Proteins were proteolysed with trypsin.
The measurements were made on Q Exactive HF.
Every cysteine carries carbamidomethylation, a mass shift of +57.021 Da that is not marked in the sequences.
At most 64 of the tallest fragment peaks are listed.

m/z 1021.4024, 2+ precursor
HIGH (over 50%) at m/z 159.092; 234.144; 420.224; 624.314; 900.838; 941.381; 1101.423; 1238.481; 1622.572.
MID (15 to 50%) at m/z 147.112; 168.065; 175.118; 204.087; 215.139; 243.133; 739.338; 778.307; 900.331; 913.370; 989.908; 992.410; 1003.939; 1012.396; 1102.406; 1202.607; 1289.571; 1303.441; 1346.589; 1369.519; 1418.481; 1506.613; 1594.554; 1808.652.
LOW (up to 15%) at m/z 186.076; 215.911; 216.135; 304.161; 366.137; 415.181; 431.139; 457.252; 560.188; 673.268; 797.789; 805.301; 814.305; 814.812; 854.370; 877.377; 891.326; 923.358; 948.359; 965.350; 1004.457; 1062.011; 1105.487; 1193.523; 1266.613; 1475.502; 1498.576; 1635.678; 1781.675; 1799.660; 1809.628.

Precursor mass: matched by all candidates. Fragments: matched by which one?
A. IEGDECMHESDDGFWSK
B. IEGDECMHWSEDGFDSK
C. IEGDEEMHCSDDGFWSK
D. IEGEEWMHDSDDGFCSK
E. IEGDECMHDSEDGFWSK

Result: C, IEGDEEMHCSDDGFWSK. The number of matched b and y ions is 18 for A, 10 for B, 21 for C, 7 for D and 17 for E.

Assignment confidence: 99%
Marked peaks: 147.112 is y1+, 159.092 is immonium W, 215.139 is a2+, 216.135 is y2-H2O+, 234.144 is y2+, 243.133 is b2+, 415.181 is b4+, 420.224 is y3+, 431.139 is internal EGDE, 624.314 is y5+, 673.268 is b6+, 739.338 is y6+, 805.301 is y13-H2O++, 814.305 is y13++, 814.812 is y13++ iso1, 854.370 is y7+, 891.326 is y15-H2O++, 900.331 is y15++, 900.838 is y15++ iso1, 923.358 is b8-H2O+, 1012.396 is p-H2O++, 1101.423 is y9+, 1238.481 is y10+, 1303.441 is b11+, 1369.519 is y11+, 1418.481 is b12+, 1475.502 is b13+, 1498.576 is y12+, 1622.572 is b14+, 1799.660 is y15+, 1808.652 is b15+
Another precursor seems to contribute: M[+15.9949]PYECGPSLDVCAQDER (2+, m/z 1021.92): 175.118 is y1+, 304.161 is y2+, 877.377 is y7+, 992.410 is y8+, 1105.487 is y9+, 1289.571 is y11+, 1635.678 is y14+